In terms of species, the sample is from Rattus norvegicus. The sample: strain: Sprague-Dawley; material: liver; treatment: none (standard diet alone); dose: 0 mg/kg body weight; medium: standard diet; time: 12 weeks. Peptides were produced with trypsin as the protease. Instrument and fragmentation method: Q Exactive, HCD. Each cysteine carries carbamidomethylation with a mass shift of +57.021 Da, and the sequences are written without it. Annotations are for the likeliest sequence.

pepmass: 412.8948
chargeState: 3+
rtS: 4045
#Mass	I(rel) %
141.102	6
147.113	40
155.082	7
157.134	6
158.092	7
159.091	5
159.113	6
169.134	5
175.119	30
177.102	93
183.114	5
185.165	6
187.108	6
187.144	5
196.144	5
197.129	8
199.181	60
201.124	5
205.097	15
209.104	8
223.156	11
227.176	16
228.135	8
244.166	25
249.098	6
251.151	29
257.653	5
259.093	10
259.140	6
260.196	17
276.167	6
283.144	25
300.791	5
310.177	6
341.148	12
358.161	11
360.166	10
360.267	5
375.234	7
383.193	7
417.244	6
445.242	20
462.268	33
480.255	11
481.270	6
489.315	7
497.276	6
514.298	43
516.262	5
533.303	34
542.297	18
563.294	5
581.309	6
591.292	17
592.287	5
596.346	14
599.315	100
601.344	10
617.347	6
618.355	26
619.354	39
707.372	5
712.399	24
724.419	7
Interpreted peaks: 175.119 is y1, 276.167 is y2, 375.234 is y3, 462.268 is y4, 533.303 is y5, 445.242 is y8(2+), 251.151 is b2, 591.292 is b5, 158.092 is y1-NH3, 259.140 is y2-NH3, 223.156 is a2, 563.294 is a5
Putative peptide: HLPDQLASVTR, probability 99%
PTMs: none
Chemical formula: C53H89N17O17
Mass error: +0.3 ppm
Matched intensity: 20%
Backbone bonds with an ion: 8 of 10
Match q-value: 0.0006
Precursor neutral mass: 1235.663 Da
Order not shown by the fragments: H1-L2, D4-Q5